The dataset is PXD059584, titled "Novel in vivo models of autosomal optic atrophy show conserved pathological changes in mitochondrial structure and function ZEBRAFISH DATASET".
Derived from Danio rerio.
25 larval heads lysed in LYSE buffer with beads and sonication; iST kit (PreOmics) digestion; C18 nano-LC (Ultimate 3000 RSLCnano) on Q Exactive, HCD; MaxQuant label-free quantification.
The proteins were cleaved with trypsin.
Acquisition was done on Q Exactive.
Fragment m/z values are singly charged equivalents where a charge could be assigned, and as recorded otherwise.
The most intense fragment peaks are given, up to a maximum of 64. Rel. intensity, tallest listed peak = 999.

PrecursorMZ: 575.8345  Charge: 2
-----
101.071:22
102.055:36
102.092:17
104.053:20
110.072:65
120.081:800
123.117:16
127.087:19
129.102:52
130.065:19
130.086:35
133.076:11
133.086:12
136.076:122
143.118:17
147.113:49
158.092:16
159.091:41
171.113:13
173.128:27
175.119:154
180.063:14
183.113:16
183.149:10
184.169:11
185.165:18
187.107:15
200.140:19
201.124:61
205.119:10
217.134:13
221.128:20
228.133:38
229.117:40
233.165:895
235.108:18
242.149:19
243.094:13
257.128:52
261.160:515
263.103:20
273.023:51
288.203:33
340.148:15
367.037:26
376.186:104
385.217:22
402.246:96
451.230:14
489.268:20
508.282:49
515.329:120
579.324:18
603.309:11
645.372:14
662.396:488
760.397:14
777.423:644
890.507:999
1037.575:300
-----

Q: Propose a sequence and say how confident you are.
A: IFLDFLNIR
Probability correct: 99%

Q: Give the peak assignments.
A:
| m/z | ion |
|---|---|
| 120.081 | imm(F) |
| 158.092 | y1-NH3 |
| 175.119 | y1 |
| 200.140 | internal-LN-CO |
| 201.124 | internal-LD-CO |
| 228.133 | internal-LN |
| 229.117 | internal-LD |
| 233.165 | a2 |
| 235.108 | internal-DF-CO |
| 261.160 | b2 |
| 263.103 | internal-DF |
| 288.203 | y2 |
| 376.186 | internal-FLD |
| 385.217 | y3-NH3 |
| 402.246 | y3 |
| 489.268 | b4 |
| 515.329 | y4 |
| 645.372 | y5-NH3 |
| 662.396 | y5 |
| 760.397 | y6-NH3 |
| 777.423 | y6 |
| 890.507 | y7 |
| 1037.575 | y8 |

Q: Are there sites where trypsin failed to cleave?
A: None.